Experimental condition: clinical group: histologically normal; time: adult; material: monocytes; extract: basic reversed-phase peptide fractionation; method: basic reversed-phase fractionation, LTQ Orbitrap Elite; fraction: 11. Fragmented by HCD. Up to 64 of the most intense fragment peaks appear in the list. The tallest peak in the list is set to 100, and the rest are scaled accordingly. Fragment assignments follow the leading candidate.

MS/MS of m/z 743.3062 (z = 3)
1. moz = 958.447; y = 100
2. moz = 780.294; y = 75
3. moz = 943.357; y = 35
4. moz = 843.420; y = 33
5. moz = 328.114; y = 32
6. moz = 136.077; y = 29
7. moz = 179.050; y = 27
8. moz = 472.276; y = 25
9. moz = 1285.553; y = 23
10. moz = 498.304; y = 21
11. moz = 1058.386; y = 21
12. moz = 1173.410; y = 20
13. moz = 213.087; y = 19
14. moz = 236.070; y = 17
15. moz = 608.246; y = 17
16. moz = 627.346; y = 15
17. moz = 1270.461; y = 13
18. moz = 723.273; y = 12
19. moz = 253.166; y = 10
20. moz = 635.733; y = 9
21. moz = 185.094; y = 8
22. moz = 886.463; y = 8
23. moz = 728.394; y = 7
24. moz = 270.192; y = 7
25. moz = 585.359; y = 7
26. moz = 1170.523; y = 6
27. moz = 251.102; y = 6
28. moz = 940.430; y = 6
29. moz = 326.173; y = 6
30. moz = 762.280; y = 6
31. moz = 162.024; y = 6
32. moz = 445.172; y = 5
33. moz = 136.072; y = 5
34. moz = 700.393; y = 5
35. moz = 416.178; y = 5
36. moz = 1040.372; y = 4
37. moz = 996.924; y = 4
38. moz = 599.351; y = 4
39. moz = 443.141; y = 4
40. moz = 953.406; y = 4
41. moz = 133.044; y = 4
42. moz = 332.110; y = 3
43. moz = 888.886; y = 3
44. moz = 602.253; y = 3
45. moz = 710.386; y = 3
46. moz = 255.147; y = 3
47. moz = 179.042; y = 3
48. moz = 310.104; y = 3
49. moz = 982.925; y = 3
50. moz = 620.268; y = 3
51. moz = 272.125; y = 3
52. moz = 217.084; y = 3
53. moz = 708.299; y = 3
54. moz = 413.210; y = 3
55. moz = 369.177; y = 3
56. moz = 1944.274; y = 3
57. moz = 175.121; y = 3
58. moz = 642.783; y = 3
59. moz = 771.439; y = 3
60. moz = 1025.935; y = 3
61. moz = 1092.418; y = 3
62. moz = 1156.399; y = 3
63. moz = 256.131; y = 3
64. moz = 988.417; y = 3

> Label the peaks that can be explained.
y1 = 179.050; y2 = 236.070; y5 = 608.246; y6 = 723.273; y7 = 780.294; y8 = 943.357; y9 = 1058.386; y10 = 1173.410; y11 = 1270.461; y11++ = 635.733; b2 = 270.192; b4 = 498.304; b5 = 627.346; b6 = 728.394; b7 = 843.420; b8 = 958.447; b10 = 1170.523; b11 = 1285.553; b15++ = 888.886; b16++ = 953.406; b17++ = 996.924; y7-H2O = 762.280; y9-H2O = 1040.372; b2-NH3 = 253.166; b6-H2O = 710.386; b7-H2O++ = 413.210; b8-H2O = 940.430; b17-NH3++ = 988.417; a5 = 599.351; int DP-CO = 185.094; int DP = 213.087; int TD = 217.084; int DDP = 328.114; int TDD = 332.110; int DDPD = 443.141; imm(C(cam)) = 133.044; imm(Y) = 136.077

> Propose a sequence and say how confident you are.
{"IRLDETDDPDDYGDRESGC(cam)": "high, 99%"}

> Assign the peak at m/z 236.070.
You are looking at y2 at m/z 236.070, which corresponds to the last 2 residues (GC), charge 1+.

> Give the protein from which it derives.
Calpain-1 catalytic subunit (CAPN1, P07384), residues 399 to 417.

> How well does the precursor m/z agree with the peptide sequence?
A theoretical m/z of 743.3063 puts the error at -0.2 ppm.